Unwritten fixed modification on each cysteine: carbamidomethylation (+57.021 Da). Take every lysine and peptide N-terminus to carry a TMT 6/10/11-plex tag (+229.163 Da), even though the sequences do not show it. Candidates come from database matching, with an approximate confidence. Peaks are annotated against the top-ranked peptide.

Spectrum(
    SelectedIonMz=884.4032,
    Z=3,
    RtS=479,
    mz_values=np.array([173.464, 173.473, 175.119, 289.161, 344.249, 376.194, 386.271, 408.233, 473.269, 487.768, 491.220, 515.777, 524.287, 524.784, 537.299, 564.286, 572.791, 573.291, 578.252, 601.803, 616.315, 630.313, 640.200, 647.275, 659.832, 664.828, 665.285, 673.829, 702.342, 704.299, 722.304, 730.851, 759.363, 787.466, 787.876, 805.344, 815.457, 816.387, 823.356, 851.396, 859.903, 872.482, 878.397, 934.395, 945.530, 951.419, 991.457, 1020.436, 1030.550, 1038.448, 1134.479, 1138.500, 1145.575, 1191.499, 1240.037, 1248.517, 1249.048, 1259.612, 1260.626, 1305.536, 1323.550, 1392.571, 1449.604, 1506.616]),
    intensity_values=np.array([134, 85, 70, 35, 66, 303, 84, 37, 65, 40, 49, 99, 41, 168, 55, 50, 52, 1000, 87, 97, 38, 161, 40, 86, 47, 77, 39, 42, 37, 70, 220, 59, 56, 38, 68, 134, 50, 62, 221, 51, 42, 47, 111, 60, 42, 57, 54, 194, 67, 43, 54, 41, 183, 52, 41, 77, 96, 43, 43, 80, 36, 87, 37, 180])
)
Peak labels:
175.119  y1+ +R
289.161  y2+ +N
376.194  y3+ +S
491.220  y4+ +D
578.252  y5+ +S
665.285  y6+ +S
722.304  y7+ +G
823.356  y8+ +T
951.419  y9+ +Q
1038.448  y10+ +S
1323.550  y15+
386.271  b1+ +R
815.457  b6+
408.233  b6++
872.482  b7+ +G
1030.550  b9+ +TG
515.777  b9++
564.286  b10++ +N(-17.03)
664.828  b13++ +GGS
1138.500  b25++
647.275  y6-H2O+
704.299  y7-H2O+
805.344  y8-H2O+
934.395  y9-NH3+
1020.436  y10-H2O+
1134.479  y12-H2O+
1191.499  y13-H2O+
1248.517  y14-H2O+
1305.536  y15-H2O+
1392.571  y16-H2O+
1449.604  y17-H2O+
1506.616  y18-H2O+
787.466  a6+
878.397  precursor-H2O+++
Possible identities:
  RPSSSAGTGN(-17.03)GGSGGGGGSQTGSSDSNR, moderate
Observed mass: 2650.188 Da

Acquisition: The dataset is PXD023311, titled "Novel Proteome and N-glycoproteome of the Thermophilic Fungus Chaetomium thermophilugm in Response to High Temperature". The sample was sourced from Thermochaetoides thermophila. The sample: strain: CGMCC 3.17990; material: mycelium; medium: CCM medium; time: 3 days growth; temperature: 30, 50 and 55 °C mixed in one TMT set; fraction: 3. Digested with trypsin. Mass spectrometer Q Exactive Plus, fragmentation HCD.